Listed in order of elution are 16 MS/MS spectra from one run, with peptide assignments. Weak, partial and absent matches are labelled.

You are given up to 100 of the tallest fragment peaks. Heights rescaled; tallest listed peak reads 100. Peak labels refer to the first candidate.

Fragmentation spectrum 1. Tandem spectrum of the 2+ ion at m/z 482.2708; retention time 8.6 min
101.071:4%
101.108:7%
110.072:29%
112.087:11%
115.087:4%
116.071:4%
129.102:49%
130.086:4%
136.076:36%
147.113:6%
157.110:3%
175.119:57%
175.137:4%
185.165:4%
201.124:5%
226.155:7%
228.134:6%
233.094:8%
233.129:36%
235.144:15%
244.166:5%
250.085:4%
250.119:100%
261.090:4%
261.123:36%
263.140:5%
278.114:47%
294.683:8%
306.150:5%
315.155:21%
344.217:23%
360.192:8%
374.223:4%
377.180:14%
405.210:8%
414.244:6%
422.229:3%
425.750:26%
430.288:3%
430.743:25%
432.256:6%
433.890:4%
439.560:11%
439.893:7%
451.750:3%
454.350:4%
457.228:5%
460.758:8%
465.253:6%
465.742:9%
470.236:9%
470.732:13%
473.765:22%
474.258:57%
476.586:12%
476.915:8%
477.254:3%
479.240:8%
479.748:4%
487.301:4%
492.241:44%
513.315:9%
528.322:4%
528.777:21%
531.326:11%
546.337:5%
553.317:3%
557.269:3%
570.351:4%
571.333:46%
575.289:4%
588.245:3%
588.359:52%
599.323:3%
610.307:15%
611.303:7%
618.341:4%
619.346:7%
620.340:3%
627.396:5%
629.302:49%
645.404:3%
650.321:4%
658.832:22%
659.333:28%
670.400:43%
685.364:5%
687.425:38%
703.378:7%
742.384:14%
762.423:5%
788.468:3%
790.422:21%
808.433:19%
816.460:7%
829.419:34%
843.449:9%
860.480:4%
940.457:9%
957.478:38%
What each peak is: none made
ID: no confident match
Measured neutral mass: 962.527 Da
Part of the spectrum fits: KPYVQSIHSTER/3 at m/z 482.26, with y1 175.12, b2 226.16, y3 405.21, y4 492.24, y5 629.30, b6 703.38, y6 742.38, b7 816.46, y7 829.42, y8 957.48

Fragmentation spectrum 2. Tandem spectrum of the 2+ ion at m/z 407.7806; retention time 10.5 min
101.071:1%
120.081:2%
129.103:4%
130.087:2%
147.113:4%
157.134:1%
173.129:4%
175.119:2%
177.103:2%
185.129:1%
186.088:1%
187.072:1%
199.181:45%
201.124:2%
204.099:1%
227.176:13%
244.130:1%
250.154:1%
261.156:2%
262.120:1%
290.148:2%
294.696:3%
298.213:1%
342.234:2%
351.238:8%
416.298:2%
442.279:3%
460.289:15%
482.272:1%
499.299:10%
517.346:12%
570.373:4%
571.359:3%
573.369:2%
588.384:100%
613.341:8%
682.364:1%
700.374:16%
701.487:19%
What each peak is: [(147.11, "y1"), (416.30, "y3"), (517.35, "y4"), (588.38, "y5"), (294.70, "y5^2"), (351.24, "y6^2"), (227.18, "b2"), (298.21, "b3"), (129.10, "y1-H2O"), (130.09, "y1-NH3"), (570.37, "y5-H2O"), (571.36, "y5-NH3"), (342.23, "y6-H2O^2"), (199.18, "a2"), (157.13, "int(IA-CO)"), (185.13, "int(IA)"), (442.28, "int(ATLR)")]
ID: IIATLRK
Conf.: 0.40
Alternatives: LIATLRK - 0.40
The sequence fits with Ile and with Leu.
Measured neutral mass: 813.547 Da

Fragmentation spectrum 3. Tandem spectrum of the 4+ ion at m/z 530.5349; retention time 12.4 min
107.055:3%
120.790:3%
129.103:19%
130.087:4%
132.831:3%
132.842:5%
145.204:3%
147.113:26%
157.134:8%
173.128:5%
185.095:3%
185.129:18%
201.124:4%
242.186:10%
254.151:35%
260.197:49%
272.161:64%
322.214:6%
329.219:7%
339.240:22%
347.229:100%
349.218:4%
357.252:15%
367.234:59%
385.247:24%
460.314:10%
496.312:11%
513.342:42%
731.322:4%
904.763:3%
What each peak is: none made
ID: unknown
Measured neutral mass: 2118.110 Da

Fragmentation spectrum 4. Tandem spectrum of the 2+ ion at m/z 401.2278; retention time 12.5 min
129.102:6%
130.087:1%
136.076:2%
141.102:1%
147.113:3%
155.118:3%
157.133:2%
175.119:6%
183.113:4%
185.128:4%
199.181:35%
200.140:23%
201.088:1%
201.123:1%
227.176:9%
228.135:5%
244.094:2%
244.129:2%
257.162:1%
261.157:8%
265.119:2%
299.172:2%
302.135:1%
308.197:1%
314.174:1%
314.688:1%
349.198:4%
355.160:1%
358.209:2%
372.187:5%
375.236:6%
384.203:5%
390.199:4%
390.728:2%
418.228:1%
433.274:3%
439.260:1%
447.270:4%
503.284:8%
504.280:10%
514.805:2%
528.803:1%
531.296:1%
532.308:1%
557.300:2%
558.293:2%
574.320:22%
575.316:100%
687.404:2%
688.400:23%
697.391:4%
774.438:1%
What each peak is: [(147.11, "y1"), (261.16, "y2"), (390.20, "y3"), (503.28, "y4"), (574.32, "y5"), (687.40, "y6"), (228.14, "b2"), (299.17, "b3"), (129.10, "y1-H2O"), (130.09, "y1-NH3"), (244.13, "y2-NH3"), (372.19, "y3-H2O"), (200.14, "a2"), (314.17, "int(ALE)")]
ID: NLALENK
Conf.: 0.98
Matched intensity: 27% | Protein: Threonine synthase (thrC, Q6M0Y3) | Residues: 188-194 | Measured neutral mass: 800.441 Da | Stretches of unproven order: none
Apparently also in the isolation window: IIAETVR/2 at m/z 401.25, with y1 175.12, b2 227.18, y3 375.24, y4 504.28, y5 575.32, y6 688.40

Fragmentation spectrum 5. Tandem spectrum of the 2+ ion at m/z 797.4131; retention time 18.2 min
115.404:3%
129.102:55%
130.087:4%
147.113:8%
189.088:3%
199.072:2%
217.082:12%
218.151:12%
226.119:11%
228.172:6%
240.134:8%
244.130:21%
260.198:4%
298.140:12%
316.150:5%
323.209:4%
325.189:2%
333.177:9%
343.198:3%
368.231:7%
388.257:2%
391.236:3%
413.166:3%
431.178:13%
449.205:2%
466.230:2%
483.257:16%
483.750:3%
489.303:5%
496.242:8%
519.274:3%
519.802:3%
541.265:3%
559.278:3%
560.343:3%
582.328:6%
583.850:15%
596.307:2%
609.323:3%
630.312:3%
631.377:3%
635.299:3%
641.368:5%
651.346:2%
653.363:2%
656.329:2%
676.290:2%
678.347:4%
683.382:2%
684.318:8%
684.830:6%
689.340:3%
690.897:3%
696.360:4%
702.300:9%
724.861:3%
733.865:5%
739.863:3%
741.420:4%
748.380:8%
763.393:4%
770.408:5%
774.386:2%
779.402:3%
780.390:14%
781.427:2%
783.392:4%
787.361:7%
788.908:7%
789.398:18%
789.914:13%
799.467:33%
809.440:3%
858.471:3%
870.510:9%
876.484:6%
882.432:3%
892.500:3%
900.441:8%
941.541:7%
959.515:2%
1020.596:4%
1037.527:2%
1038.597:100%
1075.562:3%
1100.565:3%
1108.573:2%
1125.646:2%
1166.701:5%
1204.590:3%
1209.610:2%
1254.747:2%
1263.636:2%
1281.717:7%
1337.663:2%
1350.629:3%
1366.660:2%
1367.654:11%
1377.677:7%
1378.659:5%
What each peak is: none made
ID: unassigned
Measured neutral mass: 1592.812 Da

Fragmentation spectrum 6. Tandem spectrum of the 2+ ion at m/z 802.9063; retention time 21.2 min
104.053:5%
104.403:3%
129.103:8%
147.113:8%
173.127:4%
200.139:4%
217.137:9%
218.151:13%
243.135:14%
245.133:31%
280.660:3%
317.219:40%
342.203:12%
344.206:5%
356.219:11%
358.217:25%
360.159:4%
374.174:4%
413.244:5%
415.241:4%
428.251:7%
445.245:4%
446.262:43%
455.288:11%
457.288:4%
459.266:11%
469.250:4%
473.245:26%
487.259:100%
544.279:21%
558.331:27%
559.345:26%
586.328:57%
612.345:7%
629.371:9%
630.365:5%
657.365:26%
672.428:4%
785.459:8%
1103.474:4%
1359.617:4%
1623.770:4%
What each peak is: none made
ID: no peptide assigned
Measured neutral mass: 1603.798 Da

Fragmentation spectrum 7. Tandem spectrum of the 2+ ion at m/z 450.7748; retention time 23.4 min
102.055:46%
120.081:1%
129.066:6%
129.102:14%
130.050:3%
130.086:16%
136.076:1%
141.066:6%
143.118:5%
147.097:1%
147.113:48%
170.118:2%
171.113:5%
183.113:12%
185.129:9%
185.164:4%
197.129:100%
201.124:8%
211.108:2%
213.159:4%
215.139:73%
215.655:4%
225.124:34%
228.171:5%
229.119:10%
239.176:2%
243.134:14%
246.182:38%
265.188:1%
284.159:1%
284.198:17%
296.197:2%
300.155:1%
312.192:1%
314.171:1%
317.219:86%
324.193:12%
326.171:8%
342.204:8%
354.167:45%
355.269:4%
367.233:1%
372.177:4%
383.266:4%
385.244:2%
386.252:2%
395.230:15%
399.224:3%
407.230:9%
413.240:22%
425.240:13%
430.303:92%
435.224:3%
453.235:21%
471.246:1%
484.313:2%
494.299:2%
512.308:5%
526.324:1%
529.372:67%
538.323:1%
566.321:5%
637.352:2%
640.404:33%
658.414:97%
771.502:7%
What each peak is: [(147.11, "y1"), (246.18, "y2"), (317.22, "y3"), (430.30, "y4"), (215.66, "y4^2"), (529.37, "y5"), (265.19, "y5^2"), (658.41, "y6"), (771.50, "y7"), (386.25, "y7^2"), (243.13, "b2"), (372.18, "b3"), (471.25, "b4"), (129.10, "y1-H2O"), (130.09, "y1-NH3"), (228.17, "y2-H2O"), (640.40, "y6-H2O"), (225.12, "b2-H2O"), (354.17, "b3-H2O"), (453.24, "b4-H2O"), (566.32, "b5-H2O"), (637.35, "b6-H2O"), (102.06, "a1"), (215.14, "a2"), (143.12, "int(AV-CO)"), (171.11, "int(AV)"), (185.13, "int(IA)"), (185.16, "int(VI-CO)"), (201.12, "int(EV-CO)"), (211.11, "int(EV-H2O)"), (213.16, "int(VI)"), (229.12, "int(EV)"), (284.20, "int(VIA)"), (324.19, "int(LEV-H2O)"), (342.20, "int(LEV)"), (383.27, "int(VIAV)"), (413.24, "int(EVIA)")]
ID: ELEVIAVK
Conf.: 0.98
Matched intensity: 80% | Protein: Large ribosomal subunit protein uL14 (rpl14, Q6LXE3) | Residues: 28-35 | Measured neutral mass: 899.535 Da | Stretches of unproven order: none

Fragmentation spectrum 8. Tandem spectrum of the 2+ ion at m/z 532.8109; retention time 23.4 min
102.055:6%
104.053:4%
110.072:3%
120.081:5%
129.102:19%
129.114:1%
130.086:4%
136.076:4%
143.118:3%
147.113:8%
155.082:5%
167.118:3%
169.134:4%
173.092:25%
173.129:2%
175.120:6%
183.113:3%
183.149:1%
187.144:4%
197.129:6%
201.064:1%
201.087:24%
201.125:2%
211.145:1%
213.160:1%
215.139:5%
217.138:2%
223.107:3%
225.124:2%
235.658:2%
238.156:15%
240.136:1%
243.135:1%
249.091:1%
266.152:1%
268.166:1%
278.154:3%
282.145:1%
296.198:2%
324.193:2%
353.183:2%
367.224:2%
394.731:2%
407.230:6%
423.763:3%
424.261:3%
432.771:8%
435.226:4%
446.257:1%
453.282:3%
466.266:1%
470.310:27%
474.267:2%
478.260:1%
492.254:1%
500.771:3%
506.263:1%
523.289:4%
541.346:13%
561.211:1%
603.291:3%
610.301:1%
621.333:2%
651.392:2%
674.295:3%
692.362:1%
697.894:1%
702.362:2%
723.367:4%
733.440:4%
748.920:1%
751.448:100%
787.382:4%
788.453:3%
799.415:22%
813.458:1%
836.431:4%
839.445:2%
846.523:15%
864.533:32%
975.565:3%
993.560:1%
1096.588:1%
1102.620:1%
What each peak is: none made
ID: unassigned
Measured neutral mass: 1063.607 Da

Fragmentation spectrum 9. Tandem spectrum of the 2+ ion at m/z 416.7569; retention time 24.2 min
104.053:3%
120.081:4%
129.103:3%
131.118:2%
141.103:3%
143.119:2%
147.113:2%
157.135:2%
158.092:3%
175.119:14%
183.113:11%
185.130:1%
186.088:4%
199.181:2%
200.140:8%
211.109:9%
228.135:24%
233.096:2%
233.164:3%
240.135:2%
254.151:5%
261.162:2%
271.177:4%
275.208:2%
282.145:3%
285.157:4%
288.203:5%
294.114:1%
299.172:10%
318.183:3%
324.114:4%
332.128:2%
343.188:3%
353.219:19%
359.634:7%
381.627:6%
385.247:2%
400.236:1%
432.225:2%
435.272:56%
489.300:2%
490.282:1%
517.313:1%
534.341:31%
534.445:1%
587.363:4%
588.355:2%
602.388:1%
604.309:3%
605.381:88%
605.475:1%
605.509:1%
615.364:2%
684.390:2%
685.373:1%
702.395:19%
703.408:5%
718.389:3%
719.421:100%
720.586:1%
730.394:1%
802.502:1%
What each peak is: [(175.12, "y1"), (288.20, "y2"), (435.27, "y3"), (534.34, "y4"), (605.38, "y5"), (719.42, "y6"), (228.14, "b2"), (299.17, "b3"), (158.09, "y1-NH3"), (517.31, "y4-NH3"), (588.36, "y5-NH3"), (702.40, "y6-NH3"), (211.11, "b2-NH3"), (282.15, "b3-NH3"), (200.14, "a2"), (271.18, "a3"), (186.09, "int(NA)"), (233.16, "int(FI-CO)"), (261.16, "int(FI)"), (285.16, "int(NAV)"), (318.18, "int(AVF)"), (432.23, "int(NAVF)"), (120.08, "immonium F")]
ID: INAVFIR
Conf.: 0.95
Matched intensity: 77% | Protein: Pyridoxal 5'-phosphate synthase subunit PdxT (pdxT, P0C036) | Residues: 123-129 | Measured neutral mass: 831.499 Da | Stretches of unproven order: none

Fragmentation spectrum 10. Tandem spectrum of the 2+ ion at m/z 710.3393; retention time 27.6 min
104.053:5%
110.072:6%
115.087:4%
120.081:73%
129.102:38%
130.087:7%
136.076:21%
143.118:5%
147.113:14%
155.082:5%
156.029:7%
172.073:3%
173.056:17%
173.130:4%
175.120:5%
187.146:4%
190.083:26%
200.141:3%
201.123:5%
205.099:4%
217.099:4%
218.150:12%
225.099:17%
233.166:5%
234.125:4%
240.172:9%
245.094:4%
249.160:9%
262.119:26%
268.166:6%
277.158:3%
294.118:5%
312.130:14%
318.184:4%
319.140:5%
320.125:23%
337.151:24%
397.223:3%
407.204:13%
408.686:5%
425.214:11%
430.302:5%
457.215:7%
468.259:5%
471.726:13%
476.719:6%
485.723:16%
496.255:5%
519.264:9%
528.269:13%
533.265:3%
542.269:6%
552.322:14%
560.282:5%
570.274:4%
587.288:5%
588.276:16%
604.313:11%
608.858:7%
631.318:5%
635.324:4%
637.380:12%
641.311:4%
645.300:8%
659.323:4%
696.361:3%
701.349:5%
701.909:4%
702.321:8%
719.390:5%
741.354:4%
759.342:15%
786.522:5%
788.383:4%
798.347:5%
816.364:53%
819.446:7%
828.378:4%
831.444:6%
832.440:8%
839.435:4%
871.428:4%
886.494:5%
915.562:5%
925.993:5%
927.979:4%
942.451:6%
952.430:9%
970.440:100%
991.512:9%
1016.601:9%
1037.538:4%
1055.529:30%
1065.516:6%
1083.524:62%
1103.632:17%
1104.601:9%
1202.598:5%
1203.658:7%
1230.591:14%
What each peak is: none made
ID: no peptide assigned
Measured neutral mass: 1418.664 Da
Part of the spectrum fits: FGISTEKLDLVAK/2 at m/z 710.91, with y1 147.11, b2 205.10, y2 218.15, y4 430.30, b9 991.51, y9 1016.60, y10 1103.63, b10 1104.60, b11 1203.66

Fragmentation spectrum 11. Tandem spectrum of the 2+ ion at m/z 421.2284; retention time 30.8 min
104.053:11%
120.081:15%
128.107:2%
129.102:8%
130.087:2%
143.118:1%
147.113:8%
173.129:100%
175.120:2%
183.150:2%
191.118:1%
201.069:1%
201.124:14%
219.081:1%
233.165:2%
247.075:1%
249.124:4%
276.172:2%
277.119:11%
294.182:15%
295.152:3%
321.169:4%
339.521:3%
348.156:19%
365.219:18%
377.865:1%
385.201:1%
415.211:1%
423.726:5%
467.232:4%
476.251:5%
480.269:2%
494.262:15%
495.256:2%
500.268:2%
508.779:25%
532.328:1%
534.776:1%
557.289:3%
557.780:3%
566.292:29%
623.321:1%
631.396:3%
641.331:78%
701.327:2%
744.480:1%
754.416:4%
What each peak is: [(147.11, "y1"), (294.18, "y2"), (365.22, "y3"), (494.26, "y4"), (641.33, "y5"), (321.17, "y5^2"), (754.42, "y6"), (201.12, "b2"), (129.10, "y1-H2O"), (130.09, "y1-NH3"), (276.17, "y2-H2O"), (476.25, "y4-H2O"), (623.32, "y5-H2O"), (173.13, "a2"), (249.12, "int(FE-CO)"), (277.12, "int(FE)"), (348.16, "int(FEA)"), (120.08, "immonium F")]
ID: SLFEAFK
Conf.: 0.98
Matched intensity: 73% | Protein: CBS domain (MMP0908, Q6LYT0) | Residues: 19-25 | Measured neutral mass: 840.442 Da | Stretches of unproven order: none

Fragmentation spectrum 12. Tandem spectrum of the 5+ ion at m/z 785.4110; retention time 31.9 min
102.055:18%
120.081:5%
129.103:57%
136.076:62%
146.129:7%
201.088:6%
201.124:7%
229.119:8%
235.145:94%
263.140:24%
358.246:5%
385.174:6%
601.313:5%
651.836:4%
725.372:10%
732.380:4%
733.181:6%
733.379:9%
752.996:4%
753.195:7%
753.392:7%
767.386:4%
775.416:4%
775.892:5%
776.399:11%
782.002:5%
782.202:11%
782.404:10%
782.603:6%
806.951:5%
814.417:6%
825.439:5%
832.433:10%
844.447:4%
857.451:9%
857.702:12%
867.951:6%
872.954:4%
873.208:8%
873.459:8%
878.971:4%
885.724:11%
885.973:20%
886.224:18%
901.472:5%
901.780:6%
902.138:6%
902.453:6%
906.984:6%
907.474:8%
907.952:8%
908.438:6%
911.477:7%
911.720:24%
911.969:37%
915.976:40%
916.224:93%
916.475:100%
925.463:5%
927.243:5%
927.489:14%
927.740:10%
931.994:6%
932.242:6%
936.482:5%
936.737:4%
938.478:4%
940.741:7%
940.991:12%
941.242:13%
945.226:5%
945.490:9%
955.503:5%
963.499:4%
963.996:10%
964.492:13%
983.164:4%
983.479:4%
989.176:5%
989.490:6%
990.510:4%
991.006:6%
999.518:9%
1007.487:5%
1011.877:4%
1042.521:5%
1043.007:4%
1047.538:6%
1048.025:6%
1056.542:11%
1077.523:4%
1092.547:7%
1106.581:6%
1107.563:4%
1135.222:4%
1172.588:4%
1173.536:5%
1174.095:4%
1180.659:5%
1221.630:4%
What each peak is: none made
ID: no confident match
Measured neutral mass: 3922.019 Da

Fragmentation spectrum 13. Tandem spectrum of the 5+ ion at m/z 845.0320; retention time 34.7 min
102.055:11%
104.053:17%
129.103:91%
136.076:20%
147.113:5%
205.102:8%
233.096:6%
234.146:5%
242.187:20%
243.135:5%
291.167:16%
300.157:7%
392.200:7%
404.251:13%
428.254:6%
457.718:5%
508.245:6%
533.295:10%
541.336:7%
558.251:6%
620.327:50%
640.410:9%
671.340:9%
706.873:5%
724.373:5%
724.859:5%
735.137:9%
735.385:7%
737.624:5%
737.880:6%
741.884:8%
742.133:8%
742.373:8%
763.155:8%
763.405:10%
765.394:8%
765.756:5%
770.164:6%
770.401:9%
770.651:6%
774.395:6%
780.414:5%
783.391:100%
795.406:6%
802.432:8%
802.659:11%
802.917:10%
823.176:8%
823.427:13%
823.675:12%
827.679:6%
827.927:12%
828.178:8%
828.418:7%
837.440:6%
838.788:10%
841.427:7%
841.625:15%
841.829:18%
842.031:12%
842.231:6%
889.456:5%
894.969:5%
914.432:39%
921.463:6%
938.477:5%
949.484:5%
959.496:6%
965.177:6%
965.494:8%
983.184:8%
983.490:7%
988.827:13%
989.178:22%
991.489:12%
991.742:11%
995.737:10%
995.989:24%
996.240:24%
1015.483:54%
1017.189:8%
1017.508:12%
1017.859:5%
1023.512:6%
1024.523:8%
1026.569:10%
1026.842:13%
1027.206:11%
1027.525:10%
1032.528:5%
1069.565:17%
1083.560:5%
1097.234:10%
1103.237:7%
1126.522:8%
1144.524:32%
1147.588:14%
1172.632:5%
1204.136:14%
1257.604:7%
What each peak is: none made
ID: unassigned
Measured neutral mass: 4220.124 Da
Part of the spectrum fits: ENDALETMYSEIGSK/2 at m/z 843.88, with y1 147.11, y2 234.15, y3 291.17, y4 404.25, y5 533.30, y6 620.33, y7 783.39, y8 914.43, y9 1015.48, y10 1144.52, y11 1257.60

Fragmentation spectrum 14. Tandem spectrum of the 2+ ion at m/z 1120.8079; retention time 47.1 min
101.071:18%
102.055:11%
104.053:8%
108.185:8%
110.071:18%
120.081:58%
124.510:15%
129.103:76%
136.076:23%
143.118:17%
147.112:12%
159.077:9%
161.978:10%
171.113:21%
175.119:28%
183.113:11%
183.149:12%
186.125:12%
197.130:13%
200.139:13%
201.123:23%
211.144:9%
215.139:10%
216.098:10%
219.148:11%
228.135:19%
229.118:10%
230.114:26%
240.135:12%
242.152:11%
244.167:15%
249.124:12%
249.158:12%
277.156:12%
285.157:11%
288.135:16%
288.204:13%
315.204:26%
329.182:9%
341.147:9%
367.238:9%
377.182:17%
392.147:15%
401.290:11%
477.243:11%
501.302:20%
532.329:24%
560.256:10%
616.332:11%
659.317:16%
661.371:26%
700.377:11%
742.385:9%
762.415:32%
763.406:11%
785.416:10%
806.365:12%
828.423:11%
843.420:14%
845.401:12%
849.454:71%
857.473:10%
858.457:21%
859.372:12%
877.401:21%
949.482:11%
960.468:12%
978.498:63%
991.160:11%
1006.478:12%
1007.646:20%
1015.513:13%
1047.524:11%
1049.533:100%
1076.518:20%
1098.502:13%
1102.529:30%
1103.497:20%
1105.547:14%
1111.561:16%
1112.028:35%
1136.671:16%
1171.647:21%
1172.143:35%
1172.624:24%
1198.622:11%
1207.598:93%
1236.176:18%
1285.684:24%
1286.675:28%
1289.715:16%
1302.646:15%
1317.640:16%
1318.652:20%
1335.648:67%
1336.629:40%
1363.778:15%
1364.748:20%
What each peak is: none made
ID: no peptide assigned
Measured neutral mass: 2239.601 Da

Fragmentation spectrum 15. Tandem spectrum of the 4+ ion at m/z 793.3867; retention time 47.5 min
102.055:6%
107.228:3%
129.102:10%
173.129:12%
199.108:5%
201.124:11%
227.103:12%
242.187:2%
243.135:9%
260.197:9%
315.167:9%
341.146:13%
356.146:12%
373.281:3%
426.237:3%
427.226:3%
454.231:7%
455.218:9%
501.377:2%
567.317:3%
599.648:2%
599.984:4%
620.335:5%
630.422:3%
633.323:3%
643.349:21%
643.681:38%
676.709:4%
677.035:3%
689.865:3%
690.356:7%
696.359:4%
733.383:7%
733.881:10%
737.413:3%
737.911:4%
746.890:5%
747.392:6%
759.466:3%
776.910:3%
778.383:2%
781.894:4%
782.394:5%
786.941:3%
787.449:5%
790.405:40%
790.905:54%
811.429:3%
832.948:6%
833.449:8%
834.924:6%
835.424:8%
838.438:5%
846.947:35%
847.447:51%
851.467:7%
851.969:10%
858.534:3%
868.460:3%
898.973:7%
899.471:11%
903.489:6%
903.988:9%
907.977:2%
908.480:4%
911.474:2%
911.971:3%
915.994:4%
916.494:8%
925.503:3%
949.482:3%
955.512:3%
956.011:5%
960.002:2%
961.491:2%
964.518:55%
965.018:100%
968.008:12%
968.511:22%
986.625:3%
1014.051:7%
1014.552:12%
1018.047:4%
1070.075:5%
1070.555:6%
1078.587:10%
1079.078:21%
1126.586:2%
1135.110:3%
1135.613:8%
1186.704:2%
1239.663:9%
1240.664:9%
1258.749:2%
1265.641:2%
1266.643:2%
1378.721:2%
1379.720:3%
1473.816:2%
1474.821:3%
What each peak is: none made
ID: not identified
Measured neutral mass: 3169.518 Da

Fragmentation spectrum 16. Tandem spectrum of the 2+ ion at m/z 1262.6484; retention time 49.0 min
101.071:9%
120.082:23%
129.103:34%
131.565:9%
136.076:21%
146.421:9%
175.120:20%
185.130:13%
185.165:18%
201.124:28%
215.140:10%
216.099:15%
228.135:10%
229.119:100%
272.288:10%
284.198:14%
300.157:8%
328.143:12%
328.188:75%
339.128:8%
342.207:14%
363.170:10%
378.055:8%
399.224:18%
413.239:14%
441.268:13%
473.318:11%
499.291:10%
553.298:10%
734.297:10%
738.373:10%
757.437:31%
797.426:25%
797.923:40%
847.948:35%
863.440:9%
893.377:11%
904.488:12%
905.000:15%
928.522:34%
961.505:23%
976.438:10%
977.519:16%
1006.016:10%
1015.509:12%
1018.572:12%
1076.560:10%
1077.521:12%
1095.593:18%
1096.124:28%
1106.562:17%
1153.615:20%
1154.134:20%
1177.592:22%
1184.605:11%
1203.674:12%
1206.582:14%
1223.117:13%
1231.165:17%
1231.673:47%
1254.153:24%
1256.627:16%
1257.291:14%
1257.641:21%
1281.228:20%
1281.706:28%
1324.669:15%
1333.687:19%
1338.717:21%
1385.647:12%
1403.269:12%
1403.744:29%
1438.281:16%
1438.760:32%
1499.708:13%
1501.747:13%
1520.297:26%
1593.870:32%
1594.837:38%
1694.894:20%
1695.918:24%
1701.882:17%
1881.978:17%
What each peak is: none made
ID: none found
Measured neutral mass: 2523.282 Da

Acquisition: The study's record names Nitratidesulfovibrio vulgaris str. Hildenborough and Methanococcus maripaludis S2. The sample: treatment: monoculture; material: whole cells; medium: CCMA medium, anaerobic, 37 °C; time: stationary phase. The digest was prepared with trypsin. Precursors were fragmented using HCD; instrument: Orbitrap Exploris 480.